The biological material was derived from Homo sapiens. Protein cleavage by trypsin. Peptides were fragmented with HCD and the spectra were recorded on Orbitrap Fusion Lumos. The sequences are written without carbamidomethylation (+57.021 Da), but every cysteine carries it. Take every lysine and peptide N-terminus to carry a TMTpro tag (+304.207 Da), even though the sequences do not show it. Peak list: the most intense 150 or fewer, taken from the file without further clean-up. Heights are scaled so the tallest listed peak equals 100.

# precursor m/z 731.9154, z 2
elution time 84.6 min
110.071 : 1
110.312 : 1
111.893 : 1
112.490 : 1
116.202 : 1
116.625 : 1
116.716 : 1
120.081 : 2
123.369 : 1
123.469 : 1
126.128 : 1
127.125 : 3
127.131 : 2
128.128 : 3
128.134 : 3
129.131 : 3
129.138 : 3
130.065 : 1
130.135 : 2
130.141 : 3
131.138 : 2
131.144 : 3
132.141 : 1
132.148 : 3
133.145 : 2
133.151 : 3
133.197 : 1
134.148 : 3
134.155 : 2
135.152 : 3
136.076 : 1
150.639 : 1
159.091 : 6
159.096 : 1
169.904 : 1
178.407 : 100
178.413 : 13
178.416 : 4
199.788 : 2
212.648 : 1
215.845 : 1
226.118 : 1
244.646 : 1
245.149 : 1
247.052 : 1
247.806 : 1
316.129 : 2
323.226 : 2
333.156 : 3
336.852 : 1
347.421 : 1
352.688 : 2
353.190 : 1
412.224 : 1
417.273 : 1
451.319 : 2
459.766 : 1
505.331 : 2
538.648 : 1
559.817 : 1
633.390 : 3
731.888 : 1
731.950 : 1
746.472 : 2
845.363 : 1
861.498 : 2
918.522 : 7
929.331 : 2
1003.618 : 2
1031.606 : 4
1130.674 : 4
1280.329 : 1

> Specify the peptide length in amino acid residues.
Residues: 11.

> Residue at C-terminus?
Alanine, written A.

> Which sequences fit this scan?
SIQLDGLVWGA (99%)

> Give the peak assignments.
m/z 918.522: b6
m/z 159.091: imm W
m/z 1130.674: b8
m/z 1031.606: b7
m/z 129.131: reporter ion
m/z 128.134: reporter ion
m/z 129.138: reporter ion
m/z 127.125: reporter ion
m/z 633.390: b3
m/z 133.151: reporter ion
m/z 128.128: reporter ion
m/z 131.144: reporter ion
m/z 132.148: reporter ion
m/z 130.141: reporter ion
m/z 333.156: y3
m/z 134.148: reporter ion
m/z 135.152: reporter ion
m/z 131.138: reporter ion
m/z 134.155: reporter ion
m/z 133.145: reporter ion
m/z 130.135: reporter ion
m/z 505.331: b2
m/z 1003.618: a7
m/z 746.472: b4
m/z 861.498: b5
m/z 127.131: reporter ion
m/z 126.128: reporter ion
m/z 132.141: reporter ion

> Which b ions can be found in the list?
b2, b3, b4, b5, b6, b7 and b8.

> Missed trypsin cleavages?
The peptide contains none.